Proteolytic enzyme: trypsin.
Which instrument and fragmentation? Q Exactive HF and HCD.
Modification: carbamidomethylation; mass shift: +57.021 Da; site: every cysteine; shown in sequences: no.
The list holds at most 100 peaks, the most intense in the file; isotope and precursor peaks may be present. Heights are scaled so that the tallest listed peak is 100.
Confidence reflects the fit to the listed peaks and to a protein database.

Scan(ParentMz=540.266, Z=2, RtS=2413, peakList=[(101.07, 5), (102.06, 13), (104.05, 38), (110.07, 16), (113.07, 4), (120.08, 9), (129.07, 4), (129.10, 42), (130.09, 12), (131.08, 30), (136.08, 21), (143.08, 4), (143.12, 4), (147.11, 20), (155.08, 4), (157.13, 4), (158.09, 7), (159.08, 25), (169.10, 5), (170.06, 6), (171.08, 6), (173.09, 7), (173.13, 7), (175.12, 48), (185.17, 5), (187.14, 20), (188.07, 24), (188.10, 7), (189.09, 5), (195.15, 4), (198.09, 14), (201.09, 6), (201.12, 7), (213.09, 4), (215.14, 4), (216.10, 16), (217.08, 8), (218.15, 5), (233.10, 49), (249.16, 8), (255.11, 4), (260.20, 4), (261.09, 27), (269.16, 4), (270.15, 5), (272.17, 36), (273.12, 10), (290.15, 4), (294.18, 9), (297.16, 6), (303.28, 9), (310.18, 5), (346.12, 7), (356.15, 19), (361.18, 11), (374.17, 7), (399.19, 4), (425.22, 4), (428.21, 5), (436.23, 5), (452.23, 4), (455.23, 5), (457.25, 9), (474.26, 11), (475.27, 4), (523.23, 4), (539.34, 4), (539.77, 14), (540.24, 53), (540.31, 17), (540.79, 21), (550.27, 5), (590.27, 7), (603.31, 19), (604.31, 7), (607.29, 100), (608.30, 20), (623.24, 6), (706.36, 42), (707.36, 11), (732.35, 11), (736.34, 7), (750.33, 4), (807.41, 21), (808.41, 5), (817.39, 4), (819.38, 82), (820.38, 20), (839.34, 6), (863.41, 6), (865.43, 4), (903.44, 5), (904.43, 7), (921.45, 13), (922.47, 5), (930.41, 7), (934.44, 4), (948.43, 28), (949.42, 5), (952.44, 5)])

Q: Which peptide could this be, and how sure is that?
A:
1. SANTVGNFNR, probability 0.99

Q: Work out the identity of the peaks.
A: 120.08 = immonium F; 131.08 = a2; 158.09 = y1-NH3; 159.08 = b2; 175.12 = y1; 255.11 = b3-H2O; 273.12 = b3; 356.15 = b4-H2O; 374.17 = b4; 436.23 = y3; 452.23 = y8-H2O 2+; 455.23 = b5-H2O; 550.27 = y4; 590.27 = y5-NH3; 607.29 = y5; 608.30 = y5 M+1; 706.36 = y6; 707.36 = y6 M+1; 807.41 = y7; 808.41 = y7 M+1; 903.44 = y8-H2O; 904.43 = y8-NH3; 921.45 = y8